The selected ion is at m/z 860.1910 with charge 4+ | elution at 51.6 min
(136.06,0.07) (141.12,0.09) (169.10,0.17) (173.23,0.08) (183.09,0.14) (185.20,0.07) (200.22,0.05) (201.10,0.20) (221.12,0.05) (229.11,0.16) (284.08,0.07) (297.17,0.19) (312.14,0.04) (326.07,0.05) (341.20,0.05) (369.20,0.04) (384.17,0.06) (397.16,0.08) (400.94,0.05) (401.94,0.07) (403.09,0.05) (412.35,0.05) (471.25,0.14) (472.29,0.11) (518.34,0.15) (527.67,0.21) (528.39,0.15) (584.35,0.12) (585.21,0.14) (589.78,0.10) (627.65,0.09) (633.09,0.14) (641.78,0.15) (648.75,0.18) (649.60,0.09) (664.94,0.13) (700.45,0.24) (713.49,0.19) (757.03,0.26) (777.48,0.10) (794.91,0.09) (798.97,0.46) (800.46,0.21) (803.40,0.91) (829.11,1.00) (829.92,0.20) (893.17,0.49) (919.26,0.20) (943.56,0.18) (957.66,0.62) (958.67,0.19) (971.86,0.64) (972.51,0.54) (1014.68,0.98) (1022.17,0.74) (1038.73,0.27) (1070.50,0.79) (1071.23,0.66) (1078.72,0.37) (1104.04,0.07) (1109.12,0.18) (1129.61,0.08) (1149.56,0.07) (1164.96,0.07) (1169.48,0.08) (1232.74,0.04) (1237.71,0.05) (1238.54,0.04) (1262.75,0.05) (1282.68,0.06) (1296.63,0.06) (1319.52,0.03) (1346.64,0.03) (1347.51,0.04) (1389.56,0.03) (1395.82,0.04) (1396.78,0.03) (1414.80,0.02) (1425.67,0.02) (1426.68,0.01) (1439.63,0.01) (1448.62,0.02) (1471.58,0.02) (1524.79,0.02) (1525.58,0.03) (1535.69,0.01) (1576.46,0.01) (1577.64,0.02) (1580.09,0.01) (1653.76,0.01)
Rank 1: LDPAQSASRENLLEEQGSIALRQGQIDNQTR 0.98
Mods: none | Elemental formula: C141H237N47O53 | Mass error: +1.6 ppm | Source protein: Spectrin alpha chain, non-erythrocytic 1 (Sptan1, P16546) | Position in protein: 1024-1054 | Protein's organism: Mus musculus | Precursor neutral mass: 3436.735 Da
Annotated peaks:
ion	m/z
y4	518.34
y11^2	664.94
y12^2	700.45
y14^2	800.46
y15^2	829.11
y16^2	893.17
y17^2	957.66
y18^2	1022.17
y19^2	1078.72
y24^3	919.26
y26^3	971.86
y27^3	1014.68
y30^3	1109.12
b2	229.11
b3	326.07
b4	397.16
b10^2	528.39
b11	1169.48
b11^2	585.21
b12^2	641.78
b13	1395.82
b14	1524.79
b15	1653.76
b25^2	1346.64
a2	201.10
a4	369.20
a6	584.35
y13^2 or y20^3	757.03
b13+i	1396.78

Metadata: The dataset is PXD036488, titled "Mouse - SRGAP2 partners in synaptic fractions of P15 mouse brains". This sample is of Mus musculus origin. Protease for the digest: trypsin. MS2 spectra: HCD, acquired on Orbitrap Fusion. Fragments were measured at unit resolution, so match them within 0.5 m/z.